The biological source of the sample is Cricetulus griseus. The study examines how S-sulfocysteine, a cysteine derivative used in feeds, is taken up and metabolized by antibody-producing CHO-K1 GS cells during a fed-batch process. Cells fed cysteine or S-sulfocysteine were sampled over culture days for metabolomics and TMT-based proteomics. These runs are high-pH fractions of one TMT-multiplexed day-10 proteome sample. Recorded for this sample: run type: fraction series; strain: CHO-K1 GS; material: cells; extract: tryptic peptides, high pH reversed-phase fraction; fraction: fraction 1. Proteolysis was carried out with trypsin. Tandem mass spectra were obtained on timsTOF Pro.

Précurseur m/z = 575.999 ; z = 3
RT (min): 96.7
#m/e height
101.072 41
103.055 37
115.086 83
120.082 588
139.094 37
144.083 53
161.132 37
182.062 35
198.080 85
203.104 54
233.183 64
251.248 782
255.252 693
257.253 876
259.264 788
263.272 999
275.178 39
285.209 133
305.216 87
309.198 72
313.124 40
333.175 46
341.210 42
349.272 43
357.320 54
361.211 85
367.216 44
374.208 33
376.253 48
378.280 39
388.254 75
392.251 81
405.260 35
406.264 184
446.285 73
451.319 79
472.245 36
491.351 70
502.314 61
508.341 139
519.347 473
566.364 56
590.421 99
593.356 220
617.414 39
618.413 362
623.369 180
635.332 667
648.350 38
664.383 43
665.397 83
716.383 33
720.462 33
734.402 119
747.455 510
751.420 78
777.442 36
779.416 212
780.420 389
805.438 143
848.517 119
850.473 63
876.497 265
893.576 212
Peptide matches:
1) [TMTpro]-TIVEEVQDGK[TMTpro] (near certain)
PTMs: a TMTpro tag on the N-terminus and a TMTpro tag on K10
Formula: C63[13C]14H130N14[15N]4O25
Monoisotopic mass: 1724.9806 Da
Intensity explained: 24%
Bonds covered: 9 of 9
Order not shown by the fragments: none
Explained peaks:
imm Q: 101.07
whole tag: 305.22
b1: 406.26
y1: 451.32
a2: 491.35
y2: 508.34
b2: 519.35
a3: 590.42
b3: 618.41
y3: 623.37
y4-17: 734.40
b4: 747.46
y4: 751.42
b5: 876.50